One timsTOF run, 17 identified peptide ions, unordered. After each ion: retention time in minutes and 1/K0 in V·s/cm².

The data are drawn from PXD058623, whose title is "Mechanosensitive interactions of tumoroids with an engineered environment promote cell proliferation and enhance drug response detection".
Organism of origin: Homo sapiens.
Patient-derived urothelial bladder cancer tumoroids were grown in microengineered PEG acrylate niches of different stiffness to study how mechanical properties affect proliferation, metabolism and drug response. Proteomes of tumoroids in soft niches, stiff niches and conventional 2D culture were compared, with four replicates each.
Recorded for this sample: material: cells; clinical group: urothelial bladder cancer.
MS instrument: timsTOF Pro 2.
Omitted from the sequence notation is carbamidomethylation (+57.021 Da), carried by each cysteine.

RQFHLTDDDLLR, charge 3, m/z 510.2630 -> 1/K0 0.784, RT 23.8 min
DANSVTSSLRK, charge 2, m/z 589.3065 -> 1/K0 0.884, RT 10.7 min
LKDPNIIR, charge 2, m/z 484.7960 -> 1/K0 0.829, RT 13.1 min
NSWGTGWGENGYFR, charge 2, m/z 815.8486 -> 1/K0 1.044, RT 32.4 min
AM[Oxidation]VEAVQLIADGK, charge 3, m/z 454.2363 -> 1/K0 0.760, RT 22.1 min
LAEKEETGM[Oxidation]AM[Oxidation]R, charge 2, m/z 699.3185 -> 1/K0 0.943, RT 5.9 min
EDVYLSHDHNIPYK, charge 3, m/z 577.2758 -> 1/K0 0.832, RT 17.0 min
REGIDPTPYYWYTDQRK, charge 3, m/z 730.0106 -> 1/K0 0.902, RT 26.0 min
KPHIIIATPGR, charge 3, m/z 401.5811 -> 1/K0 0.766, RT 13.4 min
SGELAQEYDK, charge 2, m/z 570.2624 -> 1/K0 0.841, RT 11.8 min
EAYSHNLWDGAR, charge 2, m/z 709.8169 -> 1/K0 0.962, RT 18.7 min
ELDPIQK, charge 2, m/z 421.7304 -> 1/K0 0.759, RT 14.3 min
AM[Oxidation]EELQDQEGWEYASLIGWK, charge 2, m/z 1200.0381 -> 1/K0 1.227, RT 40.2 min
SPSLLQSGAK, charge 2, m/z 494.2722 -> 1/K0 0.786, RT 14.9 min
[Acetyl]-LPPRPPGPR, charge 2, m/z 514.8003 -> 1/K0 0.866, RT 23.9 min
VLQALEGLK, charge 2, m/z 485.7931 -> 1/K0 0.816, RT 27.2 min
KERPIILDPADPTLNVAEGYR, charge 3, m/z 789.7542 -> 1/K0 0.934, RT 30.1 min